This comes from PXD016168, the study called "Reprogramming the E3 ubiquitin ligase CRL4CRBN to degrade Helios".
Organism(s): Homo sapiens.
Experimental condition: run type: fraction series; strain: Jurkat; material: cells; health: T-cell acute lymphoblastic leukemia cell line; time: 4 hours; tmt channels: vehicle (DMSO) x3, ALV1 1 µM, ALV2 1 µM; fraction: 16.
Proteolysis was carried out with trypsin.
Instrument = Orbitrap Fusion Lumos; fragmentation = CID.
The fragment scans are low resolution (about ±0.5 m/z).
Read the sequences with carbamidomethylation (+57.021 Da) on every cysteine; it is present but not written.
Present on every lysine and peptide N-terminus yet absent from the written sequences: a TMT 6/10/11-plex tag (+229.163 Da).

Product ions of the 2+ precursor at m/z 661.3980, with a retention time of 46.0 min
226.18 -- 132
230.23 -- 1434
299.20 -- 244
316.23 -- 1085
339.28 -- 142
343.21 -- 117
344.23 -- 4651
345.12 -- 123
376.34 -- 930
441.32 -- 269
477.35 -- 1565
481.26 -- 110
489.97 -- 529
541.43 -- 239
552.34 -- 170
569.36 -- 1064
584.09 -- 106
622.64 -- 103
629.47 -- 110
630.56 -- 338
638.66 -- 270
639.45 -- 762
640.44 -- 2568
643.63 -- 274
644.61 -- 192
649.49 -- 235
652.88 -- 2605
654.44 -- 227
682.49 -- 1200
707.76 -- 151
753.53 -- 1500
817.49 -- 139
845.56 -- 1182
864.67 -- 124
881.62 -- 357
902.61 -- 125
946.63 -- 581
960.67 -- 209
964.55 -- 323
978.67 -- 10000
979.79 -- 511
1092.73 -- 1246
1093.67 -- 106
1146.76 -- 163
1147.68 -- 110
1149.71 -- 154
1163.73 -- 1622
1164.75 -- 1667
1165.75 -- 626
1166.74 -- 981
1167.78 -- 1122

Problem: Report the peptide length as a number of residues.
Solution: The peptide has 7 residues.

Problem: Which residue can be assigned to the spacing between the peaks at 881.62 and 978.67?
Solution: They sit 97.05 apart, and that matches proline (P) (residue mass 97.05).

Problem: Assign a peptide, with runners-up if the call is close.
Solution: NPQLYTK - 99%

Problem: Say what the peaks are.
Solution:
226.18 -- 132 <?>
230.23 -- 1434 <?>
299.20 -- 244 <?>
316.23 -- 1085 <a(1)>
339.28 -- 142 <?>
343.21 -- 117 <?>
344.23 -- 4651 <b(1)>
345.12 -- 123 <?>
376.34 -- 930 <y(1)>
441.32 -- 269 <b(2)>
477.35 -- 1565 <y(2)>
481.26 -- 110 <?>
489.97 -- 529 <y(6)(2+)>
541.43 -- 239 <a(3)>
552.34 -- 170 <b(3)-NH3>
569.36 -- 1064 <b(3)>
584.09 -- 106 <?>
622.64 -- 103 <?>
629.47 -- 110 <?>
630.56 -- 338 <?>
638.66 -- 270 <?>
639.45 -- 762 <?>
640.44 -- 2568 <y(3)>
643.63 -- 274 <?>
644.61 -- 192 <?>
649.49 -- 235 <?>
652.88 -- 2605 <?>
654.44 -- 227 <a(4)>
682.49 -- 1200 <b(4)>
707.76 -- 151 <?>
753.53 -- 1500 <y(4)>
817.49 -- 139 <?>
845.56 -- 1182 <b(5)>
864.67 -- 124 <?>
881.62 -- 357 <y(5)>
902.61 -- 125 <?>
946.63 -- 581 <b(6)>
960.67 -- 209 <y(6)-H2O>
964.55 -- 323 <?>
978.67 -- 10000 <y(6)>
979.79 -- 511 <y(6) isotope>
1092.73 -- 1246 <?>
1093.67 -- 106 <?>
1146.76 -- 163 <?>
1147.68 -- 110 <?>
1149.71 -- 154 <?>
1163.73 -- 1622 <?>
1164.75 -- 1667 <?>
1165.75 -- 626 <?>
1166.74 -- 981 <?>
1167.78 -- 1122 <?>

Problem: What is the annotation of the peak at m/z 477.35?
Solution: Identity of m/z 477.35: y(2) - the last 2 residues (TK), charge 1+.

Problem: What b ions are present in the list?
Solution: b1, b2, b3, b4, b5 and b6.

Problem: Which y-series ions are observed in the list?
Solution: y1, y2, y3, y4, y5 and y6.